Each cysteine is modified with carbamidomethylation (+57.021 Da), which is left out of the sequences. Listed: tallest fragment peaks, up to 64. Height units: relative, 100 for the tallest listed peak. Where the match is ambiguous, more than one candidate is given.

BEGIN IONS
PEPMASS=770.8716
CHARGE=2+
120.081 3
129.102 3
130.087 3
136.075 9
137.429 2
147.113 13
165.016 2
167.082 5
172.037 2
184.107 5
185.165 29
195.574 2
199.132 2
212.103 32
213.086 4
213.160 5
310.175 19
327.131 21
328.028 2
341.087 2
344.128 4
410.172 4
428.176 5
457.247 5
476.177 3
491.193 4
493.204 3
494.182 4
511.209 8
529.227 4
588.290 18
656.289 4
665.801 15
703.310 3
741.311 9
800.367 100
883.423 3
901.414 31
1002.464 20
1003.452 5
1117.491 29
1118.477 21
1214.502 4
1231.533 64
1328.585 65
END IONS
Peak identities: 147.113: y1 +K | 310.175: y2 +Y | 457.247: y3 +F | 588.290: y4 +M | 703.310: y5 +D | 800.367: y6 +P | 901.414: y7 +T | 1002.464: y8 +T | 1117.491: y9 +D | 1231.533: y10 +N | 1328.585: y11 +P | 213.160: b2 +LV | 129.102: y1-H2O | 130.087: y1-NH3 | 1214.502: y10-NH3 | 656.289: y11-NH3++ | 185.165: a2 | 184.107: PN-CO internal | 212.103: PN internal | 213.086: PD internal | 327.131: PND internal | 344.128: PDM internal | 428.176: PNDT internal | 491.193: PDMF internal | 529.227: PNDTT internal | 120.081: imm(F) | 136.075: imm(Y)
Assignment: LVPNDTTPDMFYK
ID confidence: 99%
Close rivals: none
Modified residues: none
Elemental formula: C70H105N15O22S
Calculated mass: 1539.7279 Da
Backbone bonds with an ion: 11 of 12
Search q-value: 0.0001
Source protein: Polycomb protein Sfmbt-like (LOC113497681, A0A7E5VXT9)
Species: Trichoplusia ni
Precursor neutral mass: 1539.729 Da
Order not fixed by the main ion series: L1-V2

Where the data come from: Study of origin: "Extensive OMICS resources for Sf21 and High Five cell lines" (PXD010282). The study's record names Spodoptera frugiperda and Trichoplusia ni. Experimental condition: strain: High Five; material: cells; extract: tryptic peptides, high pH reversed-phase prefractionated; method: MaxQuant Andromeda peak list, HCD FTMS. Digestion enzyme: trypsin. Charge deconvolution was applied to those fragments whose charge was readable.